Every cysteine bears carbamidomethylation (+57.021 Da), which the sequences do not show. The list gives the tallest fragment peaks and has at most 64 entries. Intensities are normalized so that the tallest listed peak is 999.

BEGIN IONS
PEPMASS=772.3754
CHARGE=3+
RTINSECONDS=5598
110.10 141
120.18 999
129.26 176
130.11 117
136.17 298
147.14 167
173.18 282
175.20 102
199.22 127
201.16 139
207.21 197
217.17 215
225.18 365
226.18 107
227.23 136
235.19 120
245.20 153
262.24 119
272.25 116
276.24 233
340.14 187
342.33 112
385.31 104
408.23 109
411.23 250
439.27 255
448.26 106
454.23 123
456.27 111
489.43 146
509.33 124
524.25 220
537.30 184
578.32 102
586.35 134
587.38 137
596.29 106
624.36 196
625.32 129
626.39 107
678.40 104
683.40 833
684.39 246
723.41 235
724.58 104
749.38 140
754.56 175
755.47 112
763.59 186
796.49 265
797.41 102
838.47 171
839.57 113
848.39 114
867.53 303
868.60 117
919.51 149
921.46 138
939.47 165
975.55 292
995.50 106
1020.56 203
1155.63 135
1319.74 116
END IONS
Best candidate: GCVHGLVDTFSFQALPFYEK
Assignment confidence: confident, 99%
Modifications: only the fixed ones; Molecular formula: C108H155N25O30S; Calculated monoisotopic mass: 2314.1092 Da; Backbone bonds with an ion: 14 of 19; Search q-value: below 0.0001; Observed mass: 2314.104 Da; Order taken from the database: G1-H4, G5-L6, F10-S11
Identified fragments: 120.18 is Imm-F, 683.40 is y(5), 867.53 is y(7), 136.17 is Imm-Y, 796.49 is y(6), 439.27 is y(3), 684.39 is y(5) isotope, 723.41 is b(7), 276.24 is y(2), 1020.56 is b(18)(2+), 624.36 is b(6), 838.47 is b(8), 147.14 is y(1), 939.47 is b(9), 110.10 is Imm-H, 921.46 is b(9)-H2O, 587.38 is b(11)(2+), 586.35 is y(4), 454.23 is b(4), 868.60 is y(7) isotope, 839.57 is b(8) isotope, 342.33 is y(5)(2+), 995.50 is y(8), 724.58 is b(7) isotope, 797.41 is y(6) isotope, 578.32 is b(11)-H2O(2+)

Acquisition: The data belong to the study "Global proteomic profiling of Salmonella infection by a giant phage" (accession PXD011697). Cleavage enzyme: trypsin. Data acquired on Orbitrap Fusion Lumos. MS2 resolution: low (0.5 m/z tolerance).